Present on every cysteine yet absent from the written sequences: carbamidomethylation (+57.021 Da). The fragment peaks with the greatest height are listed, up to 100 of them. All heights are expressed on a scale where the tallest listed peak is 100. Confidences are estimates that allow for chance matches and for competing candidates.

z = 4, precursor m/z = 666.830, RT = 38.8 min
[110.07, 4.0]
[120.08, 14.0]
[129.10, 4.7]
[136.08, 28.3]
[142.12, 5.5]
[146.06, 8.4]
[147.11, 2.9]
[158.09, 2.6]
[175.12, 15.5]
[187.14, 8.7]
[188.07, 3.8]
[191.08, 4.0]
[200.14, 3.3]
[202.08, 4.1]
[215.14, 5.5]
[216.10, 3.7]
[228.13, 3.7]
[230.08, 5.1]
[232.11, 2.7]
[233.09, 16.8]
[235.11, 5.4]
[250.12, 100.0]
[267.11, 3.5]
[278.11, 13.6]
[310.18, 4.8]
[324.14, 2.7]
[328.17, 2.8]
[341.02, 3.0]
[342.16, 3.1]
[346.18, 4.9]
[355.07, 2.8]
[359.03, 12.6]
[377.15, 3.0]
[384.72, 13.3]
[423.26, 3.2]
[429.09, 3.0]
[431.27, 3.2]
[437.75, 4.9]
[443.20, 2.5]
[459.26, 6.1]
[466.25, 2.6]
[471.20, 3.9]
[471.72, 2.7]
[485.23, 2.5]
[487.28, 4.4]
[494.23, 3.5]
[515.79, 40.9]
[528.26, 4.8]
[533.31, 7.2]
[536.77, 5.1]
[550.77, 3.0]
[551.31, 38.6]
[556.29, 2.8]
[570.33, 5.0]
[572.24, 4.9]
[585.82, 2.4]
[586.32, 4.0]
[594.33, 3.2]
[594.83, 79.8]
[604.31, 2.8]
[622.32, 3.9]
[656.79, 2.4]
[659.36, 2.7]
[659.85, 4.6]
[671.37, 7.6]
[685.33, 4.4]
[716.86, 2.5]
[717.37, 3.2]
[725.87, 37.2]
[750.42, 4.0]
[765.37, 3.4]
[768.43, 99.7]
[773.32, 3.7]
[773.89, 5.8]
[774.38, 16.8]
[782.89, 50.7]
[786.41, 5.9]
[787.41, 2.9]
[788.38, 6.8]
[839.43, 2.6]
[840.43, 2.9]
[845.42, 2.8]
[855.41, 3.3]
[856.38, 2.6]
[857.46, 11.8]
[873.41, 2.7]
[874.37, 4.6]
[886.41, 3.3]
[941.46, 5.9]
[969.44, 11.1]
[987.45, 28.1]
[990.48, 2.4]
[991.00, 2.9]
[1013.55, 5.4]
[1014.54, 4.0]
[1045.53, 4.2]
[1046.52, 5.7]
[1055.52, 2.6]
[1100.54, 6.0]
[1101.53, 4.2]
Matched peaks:
175.12: y1 +R
533.31: y5
437.75: y8^2+ +ANR
487.28: y9^2+ +V
515.79: y10^2+ +G
551.31: y11^2+ +A
594.83: y12^2+ +S
725.87: y14^2+ +DF
782.89: y15^2+ +N
839.43: y16^2+ +I
215.14: b2 +LT
556.29: b5 +GFH
685.33: b6 +E
873.41: b8 +TS
987.45: b9 +N
494.23: b9^2+
1100.54: b10 +I
550.77: b10^2+
158.09: y1-NH3
857.46: y8-NH3
1013.55: y10-NH3
585.82: y12-H2O^2+
659.36: y13-H2O^2+
659.85: y13-NH3^2+
716.86: y14-H2O^2+
773.89: y15-H2O^2+
774.38: y15-NH3^2+
969.44: b9-H2O
485.23: b9-H2O^2+
656.79: b12-NH3^2+
187.14: a2
845.42: a8
200.14: int. NI-CO
202.08: int. SN
216.10: int. SAG
228.13: int. NI
230.08: int. ND
235.11: int. FS
267.11: int. HE
342.16: int. GFH
377.15: int. NDF
443.20: int. TGFH
471.20: int. GFHE
110.07: imm. H
120.08: imm. F
717.37: y14-H2O^2+ iso1
Top hit: LTGFHETSNINDFSAGVANRSASIR, 90%
PTMs: none | Theoretical neutral mass: 2663.3052 Da | Bonds covered: 14 of 24 | Measured neutral mass: 2663.291 Da

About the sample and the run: Species: Homo sapiens. Enzyme: trypsin. The fragmentation method was HCD.